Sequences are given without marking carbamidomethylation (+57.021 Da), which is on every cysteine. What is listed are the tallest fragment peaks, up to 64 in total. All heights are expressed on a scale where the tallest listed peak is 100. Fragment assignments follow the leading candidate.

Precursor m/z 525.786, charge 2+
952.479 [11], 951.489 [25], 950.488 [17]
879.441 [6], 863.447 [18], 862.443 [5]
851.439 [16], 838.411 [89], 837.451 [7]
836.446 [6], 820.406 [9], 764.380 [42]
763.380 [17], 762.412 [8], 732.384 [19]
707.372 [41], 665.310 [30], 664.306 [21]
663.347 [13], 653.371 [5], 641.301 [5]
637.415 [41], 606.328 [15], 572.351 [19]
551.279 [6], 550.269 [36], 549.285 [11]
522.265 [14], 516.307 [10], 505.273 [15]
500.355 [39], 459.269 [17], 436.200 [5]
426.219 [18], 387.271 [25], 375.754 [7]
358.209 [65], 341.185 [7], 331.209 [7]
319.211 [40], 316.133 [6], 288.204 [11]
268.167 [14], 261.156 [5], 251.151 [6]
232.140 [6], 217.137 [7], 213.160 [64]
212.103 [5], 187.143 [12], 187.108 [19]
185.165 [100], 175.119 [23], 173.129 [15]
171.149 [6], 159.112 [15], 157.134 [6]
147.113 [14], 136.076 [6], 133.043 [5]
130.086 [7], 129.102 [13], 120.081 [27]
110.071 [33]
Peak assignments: imm(F) 120.081 | y1-H2O+ 129.102 | y1-NH3+ 130.086 | y1+ 147.113 | a2+ 185.165 | b2+ 213.160 | y2+ 261.156 | y3-NH3+ 341.185 | y3+ 358.209 | y4+ 505.273 | y5+ 606.328 | y6+ 707.372 | y7-H2O+ 820.406 | y7+ 838.411 | y8+ 951.489
Match: VLMTTFPNK - very strong, 99%
Modifications: none
Elemental formula: C48H79N11O13S
Calculated mass: 1049.5580 Da
Share of listed intensity explained: 40%
Source protein: NSFL1 cofactor p47 (Nsfl1c, Q9CZ44)
Residues: 338-346
Species: Mus musculus
Peptide ends: one end was not made by the enzyme

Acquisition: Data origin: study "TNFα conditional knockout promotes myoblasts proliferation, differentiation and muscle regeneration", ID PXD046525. Sample origin: Mus musculus. Recorded for this sample: material: primary myoblasts; genotype: floxed control (Tnf flox); time: 2 days differentiation; extract: cytoplasmic protein fraction. The digesting enzyme was trypsin. Peptides were fragmented with HCD and the spectra were recorded on Orbitrap Exploris 480.